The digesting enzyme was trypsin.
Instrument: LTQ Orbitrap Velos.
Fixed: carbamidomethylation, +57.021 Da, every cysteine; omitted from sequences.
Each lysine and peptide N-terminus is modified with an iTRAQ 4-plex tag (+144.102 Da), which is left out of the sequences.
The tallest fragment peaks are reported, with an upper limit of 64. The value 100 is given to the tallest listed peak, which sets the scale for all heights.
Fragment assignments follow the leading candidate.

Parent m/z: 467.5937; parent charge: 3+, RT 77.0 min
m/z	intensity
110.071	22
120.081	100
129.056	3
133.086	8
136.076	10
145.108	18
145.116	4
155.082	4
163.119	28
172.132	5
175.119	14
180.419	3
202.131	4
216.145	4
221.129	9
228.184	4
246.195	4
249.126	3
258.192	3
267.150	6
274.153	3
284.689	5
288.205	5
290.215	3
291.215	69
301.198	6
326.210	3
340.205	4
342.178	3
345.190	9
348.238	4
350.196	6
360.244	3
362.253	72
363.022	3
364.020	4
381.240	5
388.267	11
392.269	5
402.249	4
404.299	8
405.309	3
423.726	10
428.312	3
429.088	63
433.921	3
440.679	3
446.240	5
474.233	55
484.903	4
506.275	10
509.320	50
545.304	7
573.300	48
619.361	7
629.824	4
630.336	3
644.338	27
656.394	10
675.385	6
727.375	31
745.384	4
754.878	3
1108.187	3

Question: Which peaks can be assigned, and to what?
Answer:
| m/z | ion |
|---|---|
| 120.081 | Imm-F |
| 145.108 | intact tag |
| 216.145 | b1 |
| 221.129 | TF-CO internal |
| 249.126 | TF internal |
| 291.215 | y1 |
| 345.190 | b2 |
| 362.253 | y2 |
| 446.240 | a3 |
| 474.233 | b3 |
| 509.320 | y3 |
| 545.304 | a4 |
| 573.300 | b4 |
| 644.338 | b5 |
| 656.394 | y4 |
| 727.375 | b6-H2O |
| 745.384 | b6 |

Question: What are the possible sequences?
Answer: AEEVATFFAK, firm, 99%

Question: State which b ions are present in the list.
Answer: b1, b2, b3, b4, b5 and b6.